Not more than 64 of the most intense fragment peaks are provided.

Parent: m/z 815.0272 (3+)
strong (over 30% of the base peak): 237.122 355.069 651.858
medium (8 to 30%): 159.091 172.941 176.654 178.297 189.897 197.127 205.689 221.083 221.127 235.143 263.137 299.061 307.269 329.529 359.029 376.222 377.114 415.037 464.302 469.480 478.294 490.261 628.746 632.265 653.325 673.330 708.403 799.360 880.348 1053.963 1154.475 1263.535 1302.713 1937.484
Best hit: VYINYYDM(ox)NAANVGWNNSTFA, 0.90
Modifications: oxidation on M8
Elemental formula: C110H151N27O35S
Calculated monoisotopic mass: 2442.0587 Da
Precursor mass error: +0.5 ppm
Intensity explained: 23%
Cleavages seen: 6 of 20
Protein match: Macrophage migration inhibitory factor (MIF, P14174)
Residues: 95-115
Residues whose order the peaks leave open: V1-Y2, Y6-A10, A11-T19, F20-A21
Peaks accounted for:
237.122	y2
263.137	b2
653.325	b5
235.143	a2
376.222	b3
799.360	b6-NH3
490.261	b4
1263.535	b10
159.091	Imm-W

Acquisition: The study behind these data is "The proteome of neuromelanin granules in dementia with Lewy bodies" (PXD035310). Organism of origin: Homo sapiens. Protease for the digest: trypsin. Spectra from Orbitrap Fusion Lumos, fragmentation method HCD.